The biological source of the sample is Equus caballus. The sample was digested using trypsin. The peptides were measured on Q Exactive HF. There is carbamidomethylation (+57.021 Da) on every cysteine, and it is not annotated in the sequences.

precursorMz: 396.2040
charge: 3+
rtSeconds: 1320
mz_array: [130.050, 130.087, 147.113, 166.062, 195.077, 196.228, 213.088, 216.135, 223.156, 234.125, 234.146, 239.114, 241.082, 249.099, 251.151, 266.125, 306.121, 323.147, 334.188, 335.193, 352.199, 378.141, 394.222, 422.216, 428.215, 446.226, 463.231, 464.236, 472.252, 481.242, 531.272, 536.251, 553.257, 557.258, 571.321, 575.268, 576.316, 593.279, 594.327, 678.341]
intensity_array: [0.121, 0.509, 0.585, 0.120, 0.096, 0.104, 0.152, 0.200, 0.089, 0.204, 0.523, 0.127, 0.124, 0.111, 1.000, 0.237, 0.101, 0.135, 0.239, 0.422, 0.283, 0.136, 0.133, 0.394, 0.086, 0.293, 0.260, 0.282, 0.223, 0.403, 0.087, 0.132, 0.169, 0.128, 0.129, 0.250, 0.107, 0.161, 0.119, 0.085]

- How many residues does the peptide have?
  It contains 10 residues.

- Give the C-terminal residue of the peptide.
  K, that is, lysine.

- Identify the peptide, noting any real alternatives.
  LHTELEETSK
How sure: 99%

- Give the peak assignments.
  251.151  b2
147.113  y1
234.146  y2
130.087  y1-17
335.193  y3
481.242  b4
446.226  y4-18
352.199  b3
464.236  y4
463.231  b4-18
575.268  y5-18
334.188  b3-18
216.135  y2-18
593.279  y5
239.114  HT internal
594.327  b5
576.316  b5-18
223.156  a2